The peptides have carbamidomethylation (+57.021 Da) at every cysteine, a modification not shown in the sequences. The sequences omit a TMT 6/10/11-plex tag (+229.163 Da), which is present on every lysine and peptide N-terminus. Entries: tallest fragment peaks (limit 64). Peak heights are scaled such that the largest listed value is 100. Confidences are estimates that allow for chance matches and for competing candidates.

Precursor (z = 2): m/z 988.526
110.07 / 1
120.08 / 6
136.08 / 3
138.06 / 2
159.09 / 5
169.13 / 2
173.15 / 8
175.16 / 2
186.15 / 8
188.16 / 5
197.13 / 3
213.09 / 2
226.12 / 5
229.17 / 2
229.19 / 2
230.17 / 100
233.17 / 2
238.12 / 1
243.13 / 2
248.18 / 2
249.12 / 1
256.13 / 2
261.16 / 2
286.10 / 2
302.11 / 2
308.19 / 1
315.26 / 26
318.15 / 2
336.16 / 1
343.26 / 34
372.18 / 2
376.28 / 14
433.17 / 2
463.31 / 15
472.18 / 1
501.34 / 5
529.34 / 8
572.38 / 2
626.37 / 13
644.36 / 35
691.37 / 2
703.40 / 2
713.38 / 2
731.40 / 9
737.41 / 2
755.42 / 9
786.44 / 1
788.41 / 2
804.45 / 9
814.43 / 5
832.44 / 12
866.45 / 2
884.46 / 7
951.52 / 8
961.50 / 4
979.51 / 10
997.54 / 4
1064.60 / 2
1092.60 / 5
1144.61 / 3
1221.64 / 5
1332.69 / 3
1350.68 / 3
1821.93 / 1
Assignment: LWN(deam)STFLEEYSK
Reliability: firm, 99%
Also possible: n/a
Mods: deamidation on N3
Calculated monoisotopic mass: 1975.0344 Da
Bonds covered: 11 of 11
Protein: Integrin alpha-6 (Itga6, Q61739)
Residues whose order the peaks leave open: none
Matched peaks: 376.28 (y(1) +K); 463.31 (y(2) +S); 626.37 (y(3) +Y); 755.42 (y(4) +E); 884.46 (y(5) +E); 997.54 (y(6) +L); 1144.61 (y(7) +F); 1332.69 (y(9) +ST); 343.26 (b(1) +L); 529.34 (b(2) +W); 644.36 (b(3) +N(deam)); 731.40 (b(4) +S); 832.44 (b(5) +T); 979.51 (b(6) +F); 1092.60 (b(7) +L); 1221.64 (b(8) +E); 1350.68 (b(9) +E); 737.41 (y(4)-H2O); 866.45 (y(5)-H2O); 713.38 (b(4)-H2O); 814.43 (b(5)-H2O); 961.50 (b(6)-H2O); 315.26 (a(1)); 501.34 (a(2)); 703.40 (a(4)); 804.45 (a(5)); 951.52 (a(6)); 1064.60 (a(7)); 233.17 (int. FL-CO); 243.13 (int. LE); 249.12 (int. TF); 261.16 (int. FL); 302.11 (int. WN(deam)); 318.15 (int. STF-H2O); 336.16 (int. STF); 372.18 (int. LEE); 120.08 (Imm-F); 136.08 (Imm-Y); 159.09 (Imm-W); 230.17 (cleaved tag)

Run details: Taxonomy: Mus musculus. Sample details: strain: C57BL/6J; material: pancreatic islets.